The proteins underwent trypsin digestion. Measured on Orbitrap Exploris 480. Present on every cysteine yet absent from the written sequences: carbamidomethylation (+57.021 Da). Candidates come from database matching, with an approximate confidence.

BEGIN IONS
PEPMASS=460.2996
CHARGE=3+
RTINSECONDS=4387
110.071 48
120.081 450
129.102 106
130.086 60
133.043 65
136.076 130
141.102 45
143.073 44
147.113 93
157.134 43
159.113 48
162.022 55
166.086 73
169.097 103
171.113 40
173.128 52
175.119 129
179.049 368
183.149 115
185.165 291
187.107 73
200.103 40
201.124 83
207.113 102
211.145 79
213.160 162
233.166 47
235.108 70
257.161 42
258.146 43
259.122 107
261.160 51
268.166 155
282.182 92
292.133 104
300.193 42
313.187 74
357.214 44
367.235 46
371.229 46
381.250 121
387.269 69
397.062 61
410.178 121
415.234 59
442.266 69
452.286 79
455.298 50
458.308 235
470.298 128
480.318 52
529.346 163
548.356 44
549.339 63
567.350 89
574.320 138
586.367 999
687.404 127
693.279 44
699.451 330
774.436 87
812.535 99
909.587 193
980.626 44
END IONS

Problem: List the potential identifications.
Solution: VLSVAPLLGAAIVR
Confidence: 99%

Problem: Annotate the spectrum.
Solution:
y6: 586.367
y7: 699.451
a2: 185.165
y4: 458.308
y9: 909.587
y5: 529.346
b2: 213.160
internal VAP: 268.166
y1: 175.119
b5: 470.298
b4-18: 381.250
internal PL-28: 183.149
internal AP: 169.097
y8: 812.535
b3-18: 282.182
b6: 567.350
internal LS: 201.124
internal PL: 211.145
b5-18: 452.286
internal LGAA: 313.187
internal SV: 187.107
y3: 387.269
b6-18: 549.339
internal LS-28: 173.128
y9^2: 455.298
internal SV-28: 159.113
internal LSVA: 371.229
internal AP-28: 141.102
y10: 980.626
internal SVA: 258.146
y2-17: 257.161
b3: 300.193
internal VA: 171.113
internal GAA: 200.103

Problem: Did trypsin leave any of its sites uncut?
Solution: It has none.

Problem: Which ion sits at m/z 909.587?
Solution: m/z: 909.587 | Ion: y9 | Description: the last 9 residues (PLLGAAIVR), charge 1+

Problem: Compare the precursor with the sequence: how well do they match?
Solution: We calculate m/z 460.2975, so the error is +4.5 ppm.

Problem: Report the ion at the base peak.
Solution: The peak at m/z 586.367 comes from y6, that is, the last 6 residues (GAAIVR), charge 1+.